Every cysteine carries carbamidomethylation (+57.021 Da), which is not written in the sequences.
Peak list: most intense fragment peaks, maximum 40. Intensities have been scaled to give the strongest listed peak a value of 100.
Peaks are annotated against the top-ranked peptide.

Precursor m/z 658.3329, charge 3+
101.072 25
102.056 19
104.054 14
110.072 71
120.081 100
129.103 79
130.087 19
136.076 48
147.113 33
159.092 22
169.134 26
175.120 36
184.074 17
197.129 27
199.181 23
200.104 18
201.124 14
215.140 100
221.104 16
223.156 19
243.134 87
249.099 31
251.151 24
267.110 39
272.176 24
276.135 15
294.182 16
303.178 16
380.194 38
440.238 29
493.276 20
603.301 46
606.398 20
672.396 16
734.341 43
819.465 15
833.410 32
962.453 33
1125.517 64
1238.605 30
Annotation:
a2	215.14
b2	243.13
imm(H)	110.07
y8	1125.52
imm(Y)	136.08
y4	603.30
y5	734.34
internal EH	267.11
internal IEH	380.19
y1	175.12
y7	962.45
y6	833.41
internal EH-18	249.10
y9	1238.61
y3	440.24
imm(Q)	101.07
internal HL	251.15
internal LIEH	493.28
internal HL-28	223.16
imm(E)	102.06
y2	303.18
imm(M)	104.05
Best candidate: LELIEHLYEVMYHQR
Estimated confidence: confident
Modifications: none; Elemental formula: C90H137N23O25S; Calculated mass: 1971.9877 Da; Precursor error: -5.5 ppm; Share of listed intensity explained: 63%; Bond coverage: 10 of 14; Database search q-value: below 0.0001; Organism: Neurospora crassa; Order not shown by the fragments: L1-E2, L3-H6

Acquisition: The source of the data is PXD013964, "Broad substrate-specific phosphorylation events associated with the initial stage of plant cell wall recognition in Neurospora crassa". The sample was taken from Neurospora crassa. Conditions of this sample: strain: FGSC 2489; genotype: wild type; medium: Vogel's salts, pre-grown on 2% sucrose; treatment: cellobiose; dose: 0.5%; time: 2 minute. Proteins were proteolysed with trypsin. The mass spectrometer used for acquisition was Q Exactive.